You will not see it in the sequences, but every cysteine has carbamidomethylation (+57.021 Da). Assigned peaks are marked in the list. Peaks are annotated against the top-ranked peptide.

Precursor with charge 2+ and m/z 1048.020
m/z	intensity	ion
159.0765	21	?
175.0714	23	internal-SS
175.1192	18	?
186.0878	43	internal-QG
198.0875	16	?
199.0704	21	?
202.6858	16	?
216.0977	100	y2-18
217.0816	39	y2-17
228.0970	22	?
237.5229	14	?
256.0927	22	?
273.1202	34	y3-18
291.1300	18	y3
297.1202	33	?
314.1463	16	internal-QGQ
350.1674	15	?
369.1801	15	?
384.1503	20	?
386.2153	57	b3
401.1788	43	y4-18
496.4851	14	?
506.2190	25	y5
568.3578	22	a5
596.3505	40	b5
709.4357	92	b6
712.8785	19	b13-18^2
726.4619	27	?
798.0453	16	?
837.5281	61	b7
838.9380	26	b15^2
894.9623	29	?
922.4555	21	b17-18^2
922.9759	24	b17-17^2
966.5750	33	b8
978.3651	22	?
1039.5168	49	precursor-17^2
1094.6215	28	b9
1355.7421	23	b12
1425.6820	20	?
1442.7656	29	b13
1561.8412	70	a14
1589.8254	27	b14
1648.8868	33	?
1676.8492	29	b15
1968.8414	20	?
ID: QTRPILKEQSSSSFSQGQS
Assignment confidence: highly likely
Mods: none
Elemental formula: C87H143N27O33
Explained intensity: 71%
Bonds covered: 11 of 18
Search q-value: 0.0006
Taxon: Homo sapiens
Precursor neutral mass: 2094.025 Da
Peptide ends: one end was not made by the enzyme
Residues whose order the peaks leave open: Q1-R3, P4-I5, G17-S19

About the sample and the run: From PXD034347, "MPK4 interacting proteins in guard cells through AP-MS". The analysed material came from Arabidopsis thaliana. Sample details: treatment: bait: anti-FLAG immunoprecipitation; extract: anti-FLAG immunoprecipitate. The proteins underwent trypsin digestion. Mass spectrometer Q Exactive, fragmentation HCD.